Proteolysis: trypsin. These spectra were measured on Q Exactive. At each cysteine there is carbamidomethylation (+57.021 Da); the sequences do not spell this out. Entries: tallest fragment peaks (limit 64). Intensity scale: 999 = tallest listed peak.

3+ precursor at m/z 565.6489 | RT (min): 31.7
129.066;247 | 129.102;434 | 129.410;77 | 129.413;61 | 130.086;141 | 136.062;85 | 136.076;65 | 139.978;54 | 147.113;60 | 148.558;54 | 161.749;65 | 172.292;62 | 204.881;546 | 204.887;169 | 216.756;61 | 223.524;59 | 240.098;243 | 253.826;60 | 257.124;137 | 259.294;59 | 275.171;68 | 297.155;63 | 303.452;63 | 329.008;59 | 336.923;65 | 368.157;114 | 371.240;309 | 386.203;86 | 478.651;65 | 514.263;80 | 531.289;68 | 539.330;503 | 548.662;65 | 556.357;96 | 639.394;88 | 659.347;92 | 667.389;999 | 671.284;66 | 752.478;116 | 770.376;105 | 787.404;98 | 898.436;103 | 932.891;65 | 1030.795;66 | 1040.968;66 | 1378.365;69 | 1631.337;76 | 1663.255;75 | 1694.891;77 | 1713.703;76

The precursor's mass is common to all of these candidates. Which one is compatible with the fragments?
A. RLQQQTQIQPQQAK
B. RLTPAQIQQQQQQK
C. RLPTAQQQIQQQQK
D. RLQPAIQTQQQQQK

Chosen: B (RLTPAQIQQQQQQK). The b and y ion matches total 1 for A, 8 for B, 6 for C and 5 for D.

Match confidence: firm
Peak identities:
147.113,y1 +K
275.171,y2 +Q
531.289,y4 +QQ
659.347,y5 +Q
787.404,y6 +Q
371.240,b3 +RLT
539.330,b5 +PA
667.389,b6 +Q
129.102,y1-18
130.086,y1-17
386.203,y3-17
514.263,y4-17
770.376,y6-17
898.436,y7-17
639.394,a6
257.124,int. QQ
297.155,int. PAQ